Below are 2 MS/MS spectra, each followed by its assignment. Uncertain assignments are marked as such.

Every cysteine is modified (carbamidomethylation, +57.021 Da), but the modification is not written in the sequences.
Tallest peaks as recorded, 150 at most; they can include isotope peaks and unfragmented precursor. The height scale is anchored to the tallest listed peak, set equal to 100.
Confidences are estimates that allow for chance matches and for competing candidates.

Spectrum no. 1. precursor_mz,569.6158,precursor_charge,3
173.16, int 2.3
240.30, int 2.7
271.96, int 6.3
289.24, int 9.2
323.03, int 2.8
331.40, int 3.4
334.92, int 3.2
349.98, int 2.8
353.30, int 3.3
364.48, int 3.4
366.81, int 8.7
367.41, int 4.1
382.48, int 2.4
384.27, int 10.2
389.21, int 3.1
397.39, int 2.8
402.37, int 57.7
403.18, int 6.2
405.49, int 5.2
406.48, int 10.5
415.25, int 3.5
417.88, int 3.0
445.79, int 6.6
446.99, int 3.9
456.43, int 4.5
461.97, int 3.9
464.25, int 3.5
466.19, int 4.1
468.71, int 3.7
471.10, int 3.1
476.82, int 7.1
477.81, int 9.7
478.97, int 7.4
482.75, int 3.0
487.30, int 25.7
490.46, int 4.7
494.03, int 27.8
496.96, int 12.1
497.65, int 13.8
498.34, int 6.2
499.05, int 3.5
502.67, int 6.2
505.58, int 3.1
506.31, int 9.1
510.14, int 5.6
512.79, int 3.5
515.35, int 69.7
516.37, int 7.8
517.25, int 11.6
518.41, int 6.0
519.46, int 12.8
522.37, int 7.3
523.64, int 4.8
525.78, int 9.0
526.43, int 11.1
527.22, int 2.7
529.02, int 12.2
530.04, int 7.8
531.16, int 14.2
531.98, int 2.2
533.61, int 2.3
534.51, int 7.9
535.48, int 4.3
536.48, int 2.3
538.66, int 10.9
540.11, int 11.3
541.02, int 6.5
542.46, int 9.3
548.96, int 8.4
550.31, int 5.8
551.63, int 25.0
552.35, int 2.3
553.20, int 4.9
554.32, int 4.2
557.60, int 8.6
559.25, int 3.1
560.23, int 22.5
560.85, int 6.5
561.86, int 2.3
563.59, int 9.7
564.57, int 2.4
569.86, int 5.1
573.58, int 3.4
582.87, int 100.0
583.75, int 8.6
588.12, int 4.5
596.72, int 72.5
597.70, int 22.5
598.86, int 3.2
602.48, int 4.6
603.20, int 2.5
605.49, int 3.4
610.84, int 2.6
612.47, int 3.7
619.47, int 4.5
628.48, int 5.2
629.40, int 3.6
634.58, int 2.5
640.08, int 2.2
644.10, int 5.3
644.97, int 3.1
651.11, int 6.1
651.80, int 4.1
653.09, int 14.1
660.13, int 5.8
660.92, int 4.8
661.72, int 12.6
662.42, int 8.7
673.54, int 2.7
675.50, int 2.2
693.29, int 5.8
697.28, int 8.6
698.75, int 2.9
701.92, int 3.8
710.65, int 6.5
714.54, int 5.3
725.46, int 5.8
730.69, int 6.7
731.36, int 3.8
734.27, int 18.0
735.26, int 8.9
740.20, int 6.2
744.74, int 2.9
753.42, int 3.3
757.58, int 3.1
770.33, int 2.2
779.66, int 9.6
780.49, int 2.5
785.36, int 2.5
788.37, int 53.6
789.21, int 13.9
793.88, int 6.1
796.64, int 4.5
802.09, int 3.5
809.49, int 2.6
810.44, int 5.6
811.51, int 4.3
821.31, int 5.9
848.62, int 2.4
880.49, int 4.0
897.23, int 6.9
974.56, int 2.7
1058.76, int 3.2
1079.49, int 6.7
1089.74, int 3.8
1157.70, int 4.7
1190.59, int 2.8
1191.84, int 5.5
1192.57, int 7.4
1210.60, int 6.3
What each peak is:
531.16,y4
596.72,y9^2
289.24,b2 +K[Oxidation]K[Oxidation]
402.37,b3 +P[Oxidation]
515.35,b4 +L
612.47,b5 +P
384.27,b3-18
540.11,b9-98^2
487.30,a4
563.59,p-18^3
403.18,b3 13C
516.37,b4 13C
531.98,y4 13C
ID: K[Oxidation]K[Oxidation]P[Oxidation]LPFS[Phospho]HINP[Oxidation]ER
Conf.: 0.50
Also possible: K[Oxidation]K[Oxidation]P[Oxidation]LP[Oxidation]FS[Phospho]HINPER, 0.30
Positional isomers that this scan does not fully resolve.

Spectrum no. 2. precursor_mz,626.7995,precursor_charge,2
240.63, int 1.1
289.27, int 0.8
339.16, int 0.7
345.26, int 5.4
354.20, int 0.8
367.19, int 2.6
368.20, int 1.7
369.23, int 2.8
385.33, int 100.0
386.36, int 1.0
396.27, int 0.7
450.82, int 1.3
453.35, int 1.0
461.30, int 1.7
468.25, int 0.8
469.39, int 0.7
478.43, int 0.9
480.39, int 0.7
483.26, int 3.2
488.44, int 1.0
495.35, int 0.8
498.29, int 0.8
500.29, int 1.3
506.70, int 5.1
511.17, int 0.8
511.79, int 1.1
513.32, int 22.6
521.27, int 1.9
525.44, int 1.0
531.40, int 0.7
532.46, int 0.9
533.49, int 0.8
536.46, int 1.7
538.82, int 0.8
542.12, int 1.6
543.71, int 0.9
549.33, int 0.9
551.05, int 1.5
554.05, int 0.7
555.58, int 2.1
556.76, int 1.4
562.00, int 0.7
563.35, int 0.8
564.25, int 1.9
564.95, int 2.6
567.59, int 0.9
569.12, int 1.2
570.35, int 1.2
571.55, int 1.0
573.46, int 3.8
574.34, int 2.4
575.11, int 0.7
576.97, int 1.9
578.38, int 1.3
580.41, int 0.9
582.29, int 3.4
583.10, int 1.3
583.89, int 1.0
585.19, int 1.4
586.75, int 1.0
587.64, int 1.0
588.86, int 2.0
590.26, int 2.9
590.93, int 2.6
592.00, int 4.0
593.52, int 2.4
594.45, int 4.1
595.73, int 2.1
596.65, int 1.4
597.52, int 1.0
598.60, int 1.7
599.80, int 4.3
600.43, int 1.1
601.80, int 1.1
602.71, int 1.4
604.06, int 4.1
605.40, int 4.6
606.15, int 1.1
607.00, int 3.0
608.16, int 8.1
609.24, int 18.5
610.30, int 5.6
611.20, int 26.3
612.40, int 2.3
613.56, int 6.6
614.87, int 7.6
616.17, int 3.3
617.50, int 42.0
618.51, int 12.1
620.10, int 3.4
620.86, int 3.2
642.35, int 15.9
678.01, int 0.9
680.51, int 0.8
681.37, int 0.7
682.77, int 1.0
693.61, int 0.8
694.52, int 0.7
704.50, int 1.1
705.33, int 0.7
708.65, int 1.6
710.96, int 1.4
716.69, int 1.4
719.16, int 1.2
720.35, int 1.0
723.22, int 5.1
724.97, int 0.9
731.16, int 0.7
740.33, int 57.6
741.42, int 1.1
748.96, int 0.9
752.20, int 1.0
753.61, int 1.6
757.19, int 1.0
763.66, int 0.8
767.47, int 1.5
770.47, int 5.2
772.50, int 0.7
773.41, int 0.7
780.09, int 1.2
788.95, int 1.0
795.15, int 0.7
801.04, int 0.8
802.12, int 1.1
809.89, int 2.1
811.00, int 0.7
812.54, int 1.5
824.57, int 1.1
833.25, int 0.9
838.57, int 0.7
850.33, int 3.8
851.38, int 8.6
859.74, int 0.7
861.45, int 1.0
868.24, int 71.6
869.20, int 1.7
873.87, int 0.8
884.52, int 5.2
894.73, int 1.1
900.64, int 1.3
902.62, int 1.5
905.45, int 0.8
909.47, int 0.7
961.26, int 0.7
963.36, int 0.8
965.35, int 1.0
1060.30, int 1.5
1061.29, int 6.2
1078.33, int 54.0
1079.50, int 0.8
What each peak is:
385.33,y3 +PP[Oxidation]R
513.32,y5 +GA
851.38,y8 +QPP[Oxidation]
345.26,b3 +ESQ
740.33,b7
868.24,b9 +GA
1078.33,b11 +PP[Oxidation]
367.19,y3-18
608.16,y6-18
850.33,b9-18
1061.29,b11-17
609.24,b6-18 or y6-17
617.50,p-18^2
386.36,y3 13C
741.42,b7 13C
869.20,b9 13C
1079.50,b11 13C
ID: ESQGQPP[Oxidation]GAPP[Oxidation]R
Conf.: 0.50
Also possible: ESQGQP[Oxidation]PGAPP[Oxidation]R, 0.25; ESQGQPP[Oxidation]GAP[Oxidation]PR, 0.10
Positional isomers that this scan does not fully resolve.

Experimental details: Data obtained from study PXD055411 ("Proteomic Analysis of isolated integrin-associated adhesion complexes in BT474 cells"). Biological source: Homo sapiens. Isolated adhesion complexes digested to peptides; nanoACQUITY UPLC with 0.1% formic acid/acetonitrile gradient, LTQ-Orbitrap XL, Orbitrap MS at 30,000 resolution, top-12 ion trap MS/MS, dynamic exclusion. Fragments were measured at unit resolution, so match them within 0.5 m/z.